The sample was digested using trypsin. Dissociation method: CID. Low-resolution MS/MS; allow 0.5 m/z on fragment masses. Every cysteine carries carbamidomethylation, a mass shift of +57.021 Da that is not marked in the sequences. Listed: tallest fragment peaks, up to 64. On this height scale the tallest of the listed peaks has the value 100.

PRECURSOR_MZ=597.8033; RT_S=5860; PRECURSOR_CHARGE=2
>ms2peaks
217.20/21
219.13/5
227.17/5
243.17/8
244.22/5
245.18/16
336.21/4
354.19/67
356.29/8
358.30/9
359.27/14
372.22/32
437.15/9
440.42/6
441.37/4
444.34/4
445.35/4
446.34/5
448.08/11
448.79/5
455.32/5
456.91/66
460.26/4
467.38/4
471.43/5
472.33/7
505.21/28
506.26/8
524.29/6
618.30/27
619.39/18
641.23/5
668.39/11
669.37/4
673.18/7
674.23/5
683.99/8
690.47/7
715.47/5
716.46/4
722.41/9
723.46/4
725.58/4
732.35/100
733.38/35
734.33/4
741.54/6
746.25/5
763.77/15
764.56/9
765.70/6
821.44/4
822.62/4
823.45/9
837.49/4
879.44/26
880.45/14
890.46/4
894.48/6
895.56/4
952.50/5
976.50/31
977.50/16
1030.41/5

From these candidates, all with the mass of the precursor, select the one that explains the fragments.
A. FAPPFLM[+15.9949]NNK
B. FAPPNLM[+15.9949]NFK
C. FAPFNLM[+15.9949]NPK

(C)
Matches among the b and y ions: 6 for A, 6 for B and 12 for C.

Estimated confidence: 99%
Matched peaks:
mz,ion
358.30,y3
505.21,y4
618.30,y5
732.35,y6
879.44,y7
976.50,y8
524.29,y9²⁺
219.13,b2
690.47,b6
837.49,b7
227.17,y2-NH3
506.26,y4+i
733.38,y6+i
880.45,y7+i
977.50,y8+i